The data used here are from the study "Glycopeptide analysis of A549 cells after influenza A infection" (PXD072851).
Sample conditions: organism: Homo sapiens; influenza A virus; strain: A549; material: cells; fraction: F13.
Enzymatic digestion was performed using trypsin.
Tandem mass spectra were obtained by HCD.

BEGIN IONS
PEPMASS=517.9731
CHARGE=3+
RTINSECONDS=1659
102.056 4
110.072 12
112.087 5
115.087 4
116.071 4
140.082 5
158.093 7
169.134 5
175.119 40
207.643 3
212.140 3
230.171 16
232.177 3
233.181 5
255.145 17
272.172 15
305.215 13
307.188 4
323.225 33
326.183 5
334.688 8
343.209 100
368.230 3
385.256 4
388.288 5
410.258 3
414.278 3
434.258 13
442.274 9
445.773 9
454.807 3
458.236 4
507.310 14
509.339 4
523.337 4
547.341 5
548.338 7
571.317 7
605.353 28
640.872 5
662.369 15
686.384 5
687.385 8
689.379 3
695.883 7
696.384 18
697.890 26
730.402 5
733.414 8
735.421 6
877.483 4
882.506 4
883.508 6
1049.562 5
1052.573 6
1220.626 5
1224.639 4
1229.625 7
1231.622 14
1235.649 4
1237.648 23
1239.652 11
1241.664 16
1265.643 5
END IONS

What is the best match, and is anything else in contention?
[TMTpro]-ELDK[TMTpro]DAPR
Probability: 0.99
Other possibilities: -

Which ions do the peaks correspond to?
immonium E (102.056), immonium R-NH3 (112.087), y1-NH3 (158.093), y1 (175.119), y2-NH3 (255.145), y2 (272.172), whole tag (305.215), y3-NH3 (326.183), y3 (343.209), b1 (434.258), y5^2 (445.773), y4 (458.236), b2 (547.341), internal DK[TMTpro] (548.338), b5^2 (605.353), b6^2 (640.872), b3 (662.369)